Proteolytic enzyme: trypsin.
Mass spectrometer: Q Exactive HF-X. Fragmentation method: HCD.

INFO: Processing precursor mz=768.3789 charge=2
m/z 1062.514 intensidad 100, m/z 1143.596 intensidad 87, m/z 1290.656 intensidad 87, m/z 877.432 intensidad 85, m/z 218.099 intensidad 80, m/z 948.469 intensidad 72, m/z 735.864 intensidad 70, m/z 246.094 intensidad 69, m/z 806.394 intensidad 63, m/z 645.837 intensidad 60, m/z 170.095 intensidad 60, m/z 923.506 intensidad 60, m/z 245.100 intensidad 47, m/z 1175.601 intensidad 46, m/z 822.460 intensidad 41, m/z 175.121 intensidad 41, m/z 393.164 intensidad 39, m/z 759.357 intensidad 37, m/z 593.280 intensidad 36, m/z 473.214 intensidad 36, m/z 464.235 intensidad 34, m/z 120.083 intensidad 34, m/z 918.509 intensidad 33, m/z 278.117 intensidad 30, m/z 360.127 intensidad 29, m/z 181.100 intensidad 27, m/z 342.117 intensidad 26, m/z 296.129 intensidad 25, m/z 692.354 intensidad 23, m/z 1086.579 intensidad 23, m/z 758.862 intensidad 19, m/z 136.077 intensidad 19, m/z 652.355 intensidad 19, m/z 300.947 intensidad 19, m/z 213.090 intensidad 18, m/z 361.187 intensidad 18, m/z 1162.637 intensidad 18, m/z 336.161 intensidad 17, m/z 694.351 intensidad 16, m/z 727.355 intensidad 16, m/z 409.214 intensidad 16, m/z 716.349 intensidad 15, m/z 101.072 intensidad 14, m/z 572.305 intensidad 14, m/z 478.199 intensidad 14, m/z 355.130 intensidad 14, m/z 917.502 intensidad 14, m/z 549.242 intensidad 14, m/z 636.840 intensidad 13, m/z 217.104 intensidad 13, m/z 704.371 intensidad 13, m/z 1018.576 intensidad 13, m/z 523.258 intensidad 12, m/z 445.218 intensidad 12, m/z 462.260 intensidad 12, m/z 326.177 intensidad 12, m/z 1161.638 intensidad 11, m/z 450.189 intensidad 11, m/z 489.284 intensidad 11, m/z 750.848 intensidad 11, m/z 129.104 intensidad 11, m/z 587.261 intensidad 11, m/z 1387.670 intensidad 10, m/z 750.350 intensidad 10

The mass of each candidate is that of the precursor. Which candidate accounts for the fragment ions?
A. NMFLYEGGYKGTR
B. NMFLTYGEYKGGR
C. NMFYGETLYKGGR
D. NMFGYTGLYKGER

Answer: D (NMFGYTGLYKGER). Per candidate, the matched b and y ions number 6 for A, 6 for B, 7 for C and 12 for D.

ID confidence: 99%
Annotation:
m/z 1143.596: y10
m/z 1290.656: y11
m/z 218.099: a2
m/z 246.094: b2
m/z 645.837: y11(2+)
m/z 923.506: y8
m/z 822.460: y7
m/z 175.121: y1
m/z 393.164: b3
m/z 120.083: imm. F
m/z 1086.579: y9
m/z 136.077: imm. Y
m/z 652.355: y5
m/z 361.187: y3
m/z 572.305: y10(2+)
m/z 462.260: y8(2+)
m/z 450.189: b4
m/z 489.284: y4
Probably co-isolated: M(ox)PDLNAANVESAMR (2+, m/z 767.86): b2 245.100, b3 360.127, y4 464.235, b4 473.214, b5 587.261, y5 593.280, y6 692.354, y7 806.394, y8 877.432, y9 948.469, y10 1062.514, y11 1175.601